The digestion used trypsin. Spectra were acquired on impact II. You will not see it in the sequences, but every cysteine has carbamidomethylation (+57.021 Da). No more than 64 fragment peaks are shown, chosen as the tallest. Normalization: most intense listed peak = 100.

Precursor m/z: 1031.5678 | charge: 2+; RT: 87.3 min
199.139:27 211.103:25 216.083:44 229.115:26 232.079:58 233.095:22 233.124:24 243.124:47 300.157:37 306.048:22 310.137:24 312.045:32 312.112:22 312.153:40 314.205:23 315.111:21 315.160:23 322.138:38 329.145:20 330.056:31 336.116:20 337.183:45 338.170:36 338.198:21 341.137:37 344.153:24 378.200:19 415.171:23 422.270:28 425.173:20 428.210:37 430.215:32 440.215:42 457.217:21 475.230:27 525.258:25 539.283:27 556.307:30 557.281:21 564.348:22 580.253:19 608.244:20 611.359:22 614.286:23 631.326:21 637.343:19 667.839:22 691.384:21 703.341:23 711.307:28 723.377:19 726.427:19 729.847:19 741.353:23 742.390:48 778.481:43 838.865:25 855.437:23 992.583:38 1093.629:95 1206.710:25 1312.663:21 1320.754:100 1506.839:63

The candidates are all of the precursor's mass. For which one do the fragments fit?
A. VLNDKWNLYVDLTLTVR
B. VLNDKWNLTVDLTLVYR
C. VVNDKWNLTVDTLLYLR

VVNDKWNLTVDTLLYLR, labeled C. Ion matches (b and y): 0 for A, 0 for B and 10 for C.

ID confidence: 0.99
Interpreted peaks:
314.205: LTV internal
329.145: VND internal
428.210: b4
539.283: b5-NH3
556.307: b5
564.348: y4
742.390: b6
778.481: y6
992.583: y8
1093.629: y9
1206.710: y10
1320.754: y11
1506.839: y12